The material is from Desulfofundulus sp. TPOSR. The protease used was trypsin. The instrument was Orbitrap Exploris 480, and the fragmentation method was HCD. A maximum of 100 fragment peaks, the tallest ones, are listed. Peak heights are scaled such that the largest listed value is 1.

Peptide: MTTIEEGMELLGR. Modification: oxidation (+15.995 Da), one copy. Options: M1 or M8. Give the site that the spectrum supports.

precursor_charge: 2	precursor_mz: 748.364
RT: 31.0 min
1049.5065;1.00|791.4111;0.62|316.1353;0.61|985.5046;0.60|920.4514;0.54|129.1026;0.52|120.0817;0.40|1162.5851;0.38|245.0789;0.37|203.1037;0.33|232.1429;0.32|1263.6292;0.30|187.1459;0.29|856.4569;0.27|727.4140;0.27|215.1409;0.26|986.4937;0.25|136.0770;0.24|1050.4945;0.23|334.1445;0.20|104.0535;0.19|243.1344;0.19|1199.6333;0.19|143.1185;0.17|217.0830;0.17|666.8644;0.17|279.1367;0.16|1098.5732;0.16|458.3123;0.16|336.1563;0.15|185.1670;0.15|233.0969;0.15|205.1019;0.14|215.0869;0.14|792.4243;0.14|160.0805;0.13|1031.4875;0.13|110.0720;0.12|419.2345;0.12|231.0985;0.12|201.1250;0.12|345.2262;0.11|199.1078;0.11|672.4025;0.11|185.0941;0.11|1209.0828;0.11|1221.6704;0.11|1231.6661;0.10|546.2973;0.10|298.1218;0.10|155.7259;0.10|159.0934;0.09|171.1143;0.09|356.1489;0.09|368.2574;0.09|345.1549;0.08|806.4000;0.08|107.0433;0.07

Modified at M8: MTTIEEGM(+15.99)ELLGR. For y7 at 791.4111, y8 at 920.4514 and y9 at 1049.5065, M8 gives a match and placement on M1 gives none.

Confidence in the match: almost certain, 99%
Marked peaks: 104.0535 is Imm-M, 205.1019 is a2, 215.0869 is b2-H2O, 232.1429 is y2, 233.0969 is b2, 316.1353 is b3-H2O, 334.1445 is b3, 345.2262 is y3, 458.3123 is y4, 727.4140 is y7-CH4SO, 791.4111 is y7, 856.4569 is y8-CH4SO, 920.4514 is y8, 985.5046 is y9-CH4SO, 1031.4875 is y9-H2O, 1049.5065 is y9, 1162.5851 is y10, 1199.6333 is y11-CH4SO, 1263.6292 is y11